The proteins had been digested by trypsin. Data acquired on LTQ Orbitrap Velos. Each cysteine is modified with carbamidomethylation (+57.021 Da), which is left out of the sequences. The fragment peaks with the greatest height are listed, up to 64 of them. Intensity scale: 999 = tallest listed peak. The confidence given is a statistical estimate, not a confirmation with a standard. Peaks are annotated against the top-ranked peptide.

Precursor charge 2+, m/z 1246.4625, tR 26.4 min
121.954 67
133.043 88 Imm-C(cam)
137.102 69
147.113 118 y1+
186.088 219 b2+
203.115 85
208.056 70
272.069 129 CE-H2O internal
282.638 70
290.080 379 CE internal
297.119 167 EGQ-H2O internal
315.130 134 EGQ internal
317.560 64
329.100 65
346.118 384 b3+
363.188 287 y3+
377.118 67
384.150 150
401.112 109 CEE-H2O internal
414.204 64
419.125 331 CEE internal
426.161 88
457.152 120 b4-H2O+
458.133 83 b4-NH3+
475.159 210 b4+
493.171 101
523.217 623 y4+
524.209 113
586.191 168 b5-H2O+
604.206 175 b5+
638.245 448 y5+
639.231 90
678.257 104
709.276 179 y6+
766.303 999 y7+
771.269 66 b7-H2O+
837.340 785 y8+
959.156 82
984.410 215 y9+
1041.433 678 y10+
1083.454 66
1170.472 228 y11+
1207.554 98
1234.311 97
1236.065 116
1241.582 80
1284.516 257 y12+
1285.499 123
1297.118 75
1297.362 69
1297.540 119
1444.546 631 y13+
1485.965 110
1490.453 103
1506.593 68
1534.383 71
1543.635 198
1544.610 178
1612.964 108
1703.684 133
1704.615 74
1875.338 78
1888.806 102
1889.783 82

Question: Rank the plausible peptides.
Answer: GQCEEGQCVCNEGFAGADCSEK (almost certain)